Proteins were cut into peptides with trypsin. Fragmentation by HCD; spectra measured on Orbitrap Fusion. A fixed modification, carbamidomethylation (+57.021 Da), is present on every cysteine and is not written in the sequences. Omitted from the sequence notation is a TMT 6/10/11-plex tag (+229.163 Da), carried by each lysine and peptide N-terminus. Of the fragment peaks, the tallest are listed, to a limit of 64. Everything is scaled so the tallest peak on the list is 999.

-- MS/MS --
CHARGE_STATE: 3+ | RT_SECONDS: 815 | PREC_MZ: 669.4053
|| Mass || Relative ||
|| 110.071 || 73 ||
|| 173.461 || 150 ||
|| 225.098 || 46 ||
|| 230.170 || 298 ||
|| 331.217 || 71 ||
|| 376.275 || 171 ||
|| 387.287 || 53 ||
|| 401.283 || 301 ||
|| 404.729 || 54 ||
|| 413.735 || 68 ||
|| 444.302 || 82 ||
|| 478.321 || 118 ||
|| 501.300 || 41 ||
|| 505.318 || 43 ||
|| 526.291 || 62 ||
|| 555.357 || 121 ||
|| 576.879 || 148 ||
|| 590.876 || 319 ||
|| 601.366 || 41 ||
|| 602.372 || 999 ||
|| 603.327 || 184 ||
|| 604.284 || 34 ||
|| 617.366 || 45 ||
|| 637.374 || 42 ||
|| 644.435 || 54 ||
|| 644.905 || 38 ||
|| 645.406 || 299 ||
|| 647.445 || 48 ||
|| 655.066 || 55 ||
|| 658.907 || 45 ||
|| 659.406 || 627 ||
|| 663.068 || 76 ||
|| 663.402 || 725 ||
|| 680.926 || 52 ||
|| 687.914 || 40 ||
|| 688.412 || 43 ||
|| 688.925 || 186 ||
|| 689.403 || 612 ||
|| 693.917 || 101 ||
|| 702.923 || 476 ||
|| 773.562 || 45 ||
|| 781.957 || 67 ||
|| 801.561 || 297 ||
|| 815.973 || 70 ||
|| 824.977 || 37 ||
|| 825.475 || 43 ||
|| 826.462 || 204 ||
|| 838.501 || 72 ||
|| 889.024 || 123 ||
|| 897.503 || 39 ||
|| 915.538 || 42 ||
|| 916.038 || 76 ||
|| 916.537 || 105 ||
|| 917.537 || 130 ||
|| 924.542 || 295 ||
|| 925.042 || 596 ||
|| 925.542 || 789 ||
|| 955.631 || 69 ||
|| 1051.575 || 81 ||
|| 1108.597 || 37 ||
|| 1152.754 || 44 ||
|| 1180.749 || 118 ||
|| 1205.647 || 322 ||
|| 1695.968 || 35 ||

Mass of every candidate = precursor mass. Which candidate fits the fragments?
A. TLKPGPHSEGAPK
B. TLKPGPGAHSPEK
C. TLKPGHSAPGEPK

B, that is, TLKPGPGAHSPEK. Matched b and y ions: 15 for A, 26 for B and 17 for C.

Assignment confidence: almost certain
Explained peaks: 110.071 is imm H, 225.098 is internal HS, 230.170 is cleaved tag, 331.217 is b1, 376.275 is y1, 401.283 is b3^2, 404.729 is y5-H2O^2, 413.735 is y5^2, 444.302 is b2, 478.321 is b5^2, 505.318 is y2, 526.291 is y8^2, 555.357 is b7^2, 590.876 is b8^2, 602.372 is y3, 603.327 is y10^2, 659.406 is b9^2, 663.402 is precursor-H2O^3, 689.403 is y4, 693.917 is b10-H2O^2, 702.923 is b10^2, 773.562 is a3, 781.957 is y11^2, 801.561 is b3, 815.973 is b12^2, 826.462 is y5, 838.501 is y12^2, 897.503 is y6, 955.631 is b5, 1051.575 is y8, 1108.597 is y9, 1152.754 is a8, 1180.749 is b8, 1205.647 is y10